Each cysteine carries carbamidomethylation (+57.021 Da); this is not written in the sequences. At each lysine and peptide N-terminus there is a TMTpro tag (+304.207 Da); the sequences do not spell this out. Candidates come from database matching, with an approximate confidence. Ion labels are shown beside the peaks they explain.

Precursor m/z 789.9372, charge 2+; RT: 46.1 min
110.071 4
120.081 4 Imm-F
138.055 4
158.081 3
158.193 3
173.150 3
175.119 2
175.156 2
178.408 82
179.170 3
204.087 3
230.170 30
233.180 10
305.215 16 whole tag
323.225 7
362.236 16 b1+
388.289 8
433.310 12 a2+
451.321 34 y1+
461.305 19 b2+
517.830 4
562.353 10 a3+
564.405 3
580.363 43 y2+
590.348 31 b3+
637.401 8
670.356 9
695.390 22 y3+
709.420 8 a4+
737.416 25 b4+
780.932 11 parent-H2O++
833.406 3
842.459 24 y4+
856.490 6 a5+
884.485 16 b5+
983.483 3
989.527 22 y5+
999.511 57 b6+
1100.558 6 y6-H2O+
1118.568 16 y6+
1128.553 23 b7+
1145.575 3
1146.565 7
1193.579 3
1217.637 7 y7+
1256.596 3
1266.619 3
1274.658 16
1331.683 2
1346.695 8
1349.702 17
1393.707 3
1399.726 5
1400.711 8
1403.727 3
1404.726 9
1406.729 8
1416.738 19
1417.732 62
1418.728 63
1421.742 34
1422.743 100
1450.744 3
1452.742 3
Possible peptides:
* GVEFFDEK, probability 99%
Calculated mass: 1577.8587 Da
Precursor error: +0.8 ppm
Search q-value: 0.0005
Precursor neutral mass: 1577.860 Da

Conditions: The analysed material came from Homo sapiens. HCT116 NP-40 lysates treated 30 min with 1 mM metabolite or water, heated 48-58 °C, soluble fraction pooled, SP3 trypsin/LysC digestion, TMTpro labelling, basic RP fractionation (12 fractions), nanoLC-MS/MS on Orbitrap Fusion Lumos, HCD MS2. Recorded for this sample: strain: HCT116; material: cell lysate; extract: soluble fraction after 48-58 °C heat gradient; multiplexed treatments: water control, O-acetyl-ADP-ribose, ADP-ribose, nicotinamide, NAD, AMP (1 mM each). For digestion, trypsin was used. These are HCD spectra acquired on Orbitrap Fusion Lumos.